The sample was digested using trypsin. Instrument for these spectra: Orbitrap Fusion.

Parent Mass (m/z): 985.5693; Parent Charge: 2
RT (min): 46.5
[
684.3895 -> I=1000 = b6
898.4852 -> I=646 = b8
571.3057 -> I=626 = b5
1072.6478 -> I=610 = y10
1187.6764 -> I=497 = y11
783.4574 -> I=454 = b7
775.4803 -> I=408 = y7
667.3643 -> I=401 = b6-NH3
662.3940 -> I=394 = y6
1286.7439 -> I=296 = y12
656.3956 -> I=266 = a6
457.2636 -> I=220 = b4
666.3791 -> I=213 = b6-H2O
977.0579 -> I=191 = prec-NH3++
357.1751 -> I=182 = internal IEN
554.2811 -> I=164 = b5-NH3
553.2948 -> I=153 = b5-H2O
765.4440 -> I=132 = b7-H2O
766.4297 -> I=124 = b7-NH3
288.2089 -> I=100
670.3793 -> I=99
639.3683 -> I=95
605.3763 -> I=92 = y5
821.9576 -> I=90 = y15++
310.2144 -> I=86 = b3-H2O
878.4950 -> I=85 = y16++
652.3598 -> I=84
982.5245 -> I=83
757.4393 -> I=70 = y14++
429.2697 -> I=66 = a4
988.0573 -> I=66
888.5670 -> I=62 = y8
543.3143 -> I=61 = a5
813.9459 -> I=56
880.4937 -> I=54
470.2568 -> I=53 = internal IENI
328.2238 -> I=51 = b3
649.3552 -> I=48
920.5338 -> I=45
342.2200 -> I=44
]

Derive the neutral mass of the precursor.
1969.124 Da, obtained as 2 × (m/z − 1.00728).

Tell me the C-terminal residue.
R, that is, arginine.

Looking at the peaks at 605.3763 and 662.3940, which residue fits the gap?
That is a gap of 57.0177, so it matches glycine (G) (residue mass 57.0215).

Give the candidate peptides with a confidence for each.
ITIENIVDPSIIGGFILR
Estimated confidence: 0.99